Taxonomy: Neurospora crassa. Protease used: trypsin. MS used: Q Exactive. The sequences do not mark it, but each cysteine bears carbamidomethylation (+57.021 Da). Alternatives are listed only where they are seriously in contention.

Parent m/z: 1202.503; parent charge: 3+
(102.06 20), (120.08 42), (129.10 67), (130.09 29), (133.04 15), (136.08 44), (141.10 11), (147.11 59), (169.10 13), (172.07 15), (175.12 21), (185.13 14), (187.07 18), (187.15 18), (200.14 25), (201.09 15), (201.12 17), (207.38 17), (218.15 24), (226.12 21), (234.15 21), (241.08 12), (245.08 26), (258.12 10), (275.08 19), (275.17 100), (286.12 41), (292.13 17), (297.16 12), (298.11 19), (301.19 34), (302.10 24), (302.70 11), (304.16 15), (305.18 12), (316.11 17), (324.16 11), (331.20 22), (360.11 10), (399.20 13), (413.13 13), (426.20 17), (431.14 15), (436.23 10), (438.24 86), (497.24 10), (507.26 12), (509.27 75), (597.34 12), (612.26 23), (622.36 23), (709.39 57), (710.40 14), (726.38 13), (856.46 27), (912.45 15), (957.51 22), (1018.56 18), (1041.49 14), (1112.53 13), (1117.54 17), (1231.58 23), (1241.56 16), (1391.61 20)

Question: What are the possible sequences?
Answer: KATPGAAEADEAEADDEEGEDLCNCTFSLAYGAK
Reliability: 90%

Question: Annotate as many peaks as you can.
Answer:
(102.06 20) [imm E], (120.08 42) [imm F], (129.10 67) [y1-H2O+], (130.09 29) [y1-NH3+], (133.04 15) [imm C(cam)], (136.08 44) [imm Y], (141.10 11) [n/a], (147.11 59) [y1+], (169.10 13) [n/a], (172.07 15) [n/a], (175.12 21) [n/a], (185.13 14) [int LA], (187.07 18) [int AD], (187.15 18) [n/a], (200.14 25) [b2+], (201.09 15) [int AE], (201.12 17) [y2-NH3+], (207.38 17) [n/a], (218.15 24) [y2+], (226.12 21) [int PGA], (234.15 21) [n/a], (241.08 12) [n/a], (245.08 26) [int DE], (258.12 10) [n/a], (275.08 19) [int CN], (275.17 100) [y3+], (286.12 41) [n/a], (292.13 17) [n/a], (297.16 12) [int PGAA], (298.11 19) [int EAD-H2O], (301.19 34) [b3+], (302.10 24) [int ADD], (302.70 11) [n/a], (304.16 15) [n/a], (305.18 12) [n/a], (316.11 17) [int EAD], (324.16 11) [n/a], (331.20 22) [n/a], (360.11 10) [int DDE], (399.20 13) [n/a], (413.13 13) [n/a], (426.20 17) [int PGAAE], (431.14 15) [int EADD], (436.23 10) [n/a], (438.24 86) [y4+], (497.24 10) [int PGAAEA], (507.26 12) [n/a], (509.27 75) [y5+], (597.34 12) [b7+], (612.26 23) [n/a], (622.36 23) [y6+], (709.39 57) [y7+], (710.40 14) [n/a], (726.38 13) [b8+], (856.46 27) [y8+], (912.45 15) [b10+], (957.51 22) [y9+], (1018.56 18) [n/a], (1041.49 14) [b11+], (1112.53 13) [b12+], (1117.54 17) [y10+], (1231.58 23) [y11+], (1241.56 16) [b13+], (1391.61 20) [y12+]

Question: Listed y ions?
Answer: y1, y2, y3, y4, y5, y6, y7, y8, y9, y10, y11 and y12.

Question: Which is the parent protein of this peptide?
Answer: Elongation factor 3 (NCU07922, Q7S9Z6), residues 417 to 450.